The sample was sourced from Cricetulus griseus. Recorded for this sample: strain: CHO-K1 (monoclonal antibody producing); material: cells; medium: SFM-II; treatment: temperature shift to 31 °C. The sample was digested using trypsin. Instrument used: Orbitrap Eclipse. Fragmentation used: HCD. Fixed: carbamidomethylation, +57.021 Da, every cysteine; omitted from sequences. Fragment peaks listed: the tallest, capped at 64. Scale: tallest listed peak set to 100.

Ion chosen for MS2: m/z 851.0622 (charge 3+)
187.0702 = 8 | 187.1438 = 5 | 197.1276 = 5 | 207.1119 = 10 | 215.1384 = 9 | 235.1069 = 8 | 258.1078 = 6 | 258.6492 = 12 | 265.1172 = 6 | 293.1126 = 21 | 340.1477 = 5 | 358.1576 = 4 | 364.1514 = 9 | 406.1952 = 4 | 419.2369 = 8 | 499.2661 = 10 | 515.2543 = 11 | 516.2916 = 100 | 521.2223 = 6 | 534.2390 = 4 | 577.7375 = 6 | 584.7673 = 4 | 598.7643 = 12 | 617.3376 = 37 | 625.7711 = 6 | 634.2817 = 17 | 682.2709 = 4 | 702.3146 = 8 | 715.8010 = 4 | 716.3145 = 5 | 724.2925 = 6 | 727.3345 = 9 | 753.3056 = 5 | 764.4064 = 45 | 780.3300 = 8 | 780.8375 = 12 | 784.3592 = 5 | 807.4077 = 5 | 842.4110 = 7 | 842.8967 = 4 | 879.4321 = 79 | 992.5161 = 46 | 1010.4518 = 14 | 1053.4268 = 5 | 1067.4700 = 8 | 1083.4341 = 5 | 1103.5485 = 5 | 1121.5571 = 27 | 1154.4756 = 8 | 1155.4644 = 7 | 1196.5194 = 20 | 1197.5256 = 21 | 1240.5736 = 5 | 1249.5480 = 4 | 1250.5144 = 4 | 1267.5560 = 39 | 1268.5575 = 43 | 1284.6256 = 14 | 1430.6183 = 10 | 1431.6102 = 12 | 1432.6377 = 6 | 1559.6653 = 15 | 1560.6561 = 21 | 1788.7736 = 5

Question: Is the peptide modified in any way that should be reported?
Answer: No.

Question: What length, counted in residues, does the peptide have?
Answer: Peptide length = 22 residues.

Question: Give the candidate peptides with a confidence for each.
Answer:
* ITYHPDGPEGEAYEIDFTPPFR (confidence 99%)

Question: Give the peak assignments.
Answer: y3 at 419.2369, y4 at 516.2916, y4^2+ at 258.6492, y5 at 617.3376, y6 at 764.4064, y7 at 879.4321, y8 at 992.5161, y9 at 1121.5571, y10 at 1284.6256, b2 at 215.1384, b4 at 515.2543, b6 at 727.3345, b7 at 784.3592, b9 at 1010.4518, b10 at 1067.4700, b10^2+ at 534.2390, b11 at 1196.5194, b11^2+ at 598.7643, b12 at 1267.5560, b12^2+ at 634.2817, b13 at 1430.6183, b14 at 1559.6653, b14^2+ at 780.3300, y4-NH3 at 499.2661, y9-H2O at 1103.5485, b2-H2O at 197.1276, b12-H2O at 1249.5480, a2 at 187.1438, EG internal at 187.0702, AY-CO internal at 207.1119, AY internal at 235.1069, GEA internal at 258.1078, TY internal at 265.1172, YE internal at 293.1126, EID-H2O internal at 340.1477, EID internal at 358.1576, EAY internal at 364.1514, YEI internal at 406.1952, YEID internal at 521.2223, b14^2+ isotope at 780.8375, b11 isotope at 1197.5256, b12 isotope at 1268.5575, b13 isotope at 1431.6102, b14 isotope at 1560.6561

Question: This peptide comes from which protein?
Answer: Lysine--tRNA ligase (KARS1, P37879), residues 371 to 392.

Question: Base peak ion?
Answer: m/z 516.2916 is identified as y4, representing the last 4 residues (PPFR), charge 1+.